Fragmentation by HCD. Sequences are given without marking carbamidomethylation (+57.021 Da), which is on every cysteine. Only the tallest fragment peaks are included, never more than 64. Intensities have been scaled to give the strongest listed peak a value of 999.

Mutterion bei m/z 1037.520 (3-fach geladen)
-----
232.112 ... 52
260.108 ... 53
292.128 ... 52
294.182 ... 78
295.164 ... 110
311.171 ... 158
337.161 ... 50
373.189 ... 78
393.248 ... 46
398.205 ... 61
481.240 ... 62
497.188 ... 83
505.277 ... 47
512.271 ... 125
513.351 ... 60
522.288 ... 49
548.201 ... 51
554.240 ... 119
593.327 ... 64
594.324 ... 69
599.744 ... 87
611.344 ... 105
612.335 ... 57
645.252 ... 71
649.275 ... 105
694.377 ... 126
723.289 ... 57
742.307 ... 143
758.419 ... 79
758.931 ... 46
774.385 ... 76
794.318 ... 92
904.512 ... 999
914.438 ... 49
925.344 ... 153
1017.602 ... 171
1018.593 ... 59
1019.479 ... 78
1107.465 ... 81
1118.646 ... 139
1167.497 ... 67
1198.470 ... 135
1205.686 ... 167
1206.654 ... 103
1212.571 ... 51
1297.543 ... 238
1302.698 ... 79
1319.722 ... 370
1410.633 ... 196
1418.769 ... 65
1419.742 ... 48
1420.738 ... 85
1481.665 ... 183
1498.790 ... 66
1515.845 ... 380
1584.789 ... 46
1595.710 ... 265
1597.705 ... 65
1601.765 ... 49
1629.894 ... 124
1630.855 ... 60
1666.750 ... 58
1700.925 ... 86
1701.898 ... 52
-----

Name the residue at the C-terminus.
Residue: lysine (K).

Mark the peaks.
294.18: y(2) +FK
393.25: y(3) +V
522.29: y(4) +E
593.33: y(5) +A
694.38: y(6) +T
904.51: y(8) +PI
1017.60: y(9) +I
1118.65: y(10) +T
1205.69: y(11) +S
1319.72: y(12) +N
1418.77: y(13) +V
1515.85: y(14) +P
758.42: y(14)^2+
1629.89: y(15) +N
1700.93: y(16) +A
337.16: b(3) +AQH
497.19: b(4) +C
723.29: b(6) +PE
794.32: b(7) +A
1198.47: b(10) +MIC
599.74: b(10)^2+
1297.54: b(11) +V
649.28: b(11)^2+
1410.63: b(12) +I
1481.67: b(13) +A
1595.71: b(14) +N
1302.70: y(12)-NH3
1498.79: y(14)-NH3
232.11: int. CV-CO
260.11: int. CV
311.17: int. NPV
373.19: int. ICV
398.21: int. PVNS
512.27: int. PITAE
612.34: int. PVNSTI

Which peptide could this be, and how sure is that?
* AQHCPEAMICVIANPVNSTIPITAEVFK [99%]

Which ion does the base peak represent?
Ion y(8) is the peak at m/z 904.512: the last 8 residues (PITAEVFK), charge 1+.

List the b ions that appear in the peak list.
b3, b4, b6, b7, b10, b11, b12, b13 and b14.

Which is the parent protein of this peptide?
Malate dehydrogenase, mitochondrial (MDH2, P40926), residues 129 to 156.